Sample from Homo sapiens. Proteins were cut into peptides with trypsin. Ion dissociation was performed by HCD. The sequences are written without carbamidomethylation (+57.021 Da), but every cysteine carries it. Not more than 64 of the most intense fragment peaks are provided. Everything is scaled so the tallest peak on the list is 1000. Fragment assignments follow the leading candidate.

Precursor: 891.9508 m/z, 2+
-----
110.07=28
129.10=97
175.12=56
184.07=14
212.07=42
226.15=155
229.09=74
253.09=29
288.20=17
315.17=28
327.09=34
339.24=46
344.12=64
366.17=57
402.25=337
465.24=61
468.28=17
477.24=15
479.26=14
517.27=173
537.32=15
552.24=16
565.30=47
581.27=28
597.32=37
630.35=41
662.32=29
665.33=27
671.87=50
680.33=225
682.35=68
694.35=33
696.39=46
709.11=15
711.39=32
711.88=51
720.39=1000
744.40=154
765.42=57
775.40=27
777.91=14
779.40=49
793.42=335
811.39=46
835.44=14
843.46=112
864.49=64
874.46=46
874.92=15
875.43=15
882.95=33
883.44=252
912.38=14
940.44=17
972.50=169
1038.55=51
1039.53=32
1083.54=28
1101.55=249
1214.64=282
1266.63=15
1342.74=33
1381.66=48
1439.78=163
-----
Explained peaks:
| m/z | ion |
|---|---|
| 175.12 | y1 |
| 288.20 | y2 |
| 402.25 | y3 |
| 517.27 | y4 |
| 630.35 | y5 |
| 744.40 | y6 |
| 843.46 | y7 |
| 972.50 | y8 |
| 1101.55 | y9 |
| 1214.64 | y10 |
| 1342.74 | y11 |
| 671.87 | y11 2+ |
| 1439.78 | y12 |
| 720.39 | y12 2+ |
| 777.91 | y13 2+ |
| 229.09 | b2 |
| 344.12 | b3 |
| 682.35 | b6 |
| 811.39 | b7 |
| 940.44 | b8 |
| 1266.63 | b11 |
| 1381.66 | b12 |
| 1083.54 | y9-H2O |
| 711.39 | y12-H2O 2+ |
| 711.88 | y12-NH3 2+ |
| 212.07 | b2-NH3 |
| 327.09 | b3-NH3 |
| 552.24 | b5-NH3 |
| 665.33 | b6-NH3 |
| 882.95 | precursor-H2O 2+ |
| 883.44 | precursor-NH3 2+ |
| 226.15 | int PK |
| 339.24 | int PKL |
| 468.28 | int PKLE |
| 597.32 | int PKLEE |
| 696.39 | int PKLEEV |
Putative IDs:
#1 NNDPKLEEVNLN[Deamidated]NIR [99%]
Elemental formula: C74H123N23O28
Cleavages seen: 13 of 14
From protein: Tropomodulin-1 (TMOD1, P28289)
Position in protein: 192-206
Measured neutral mass: 1781.887 Da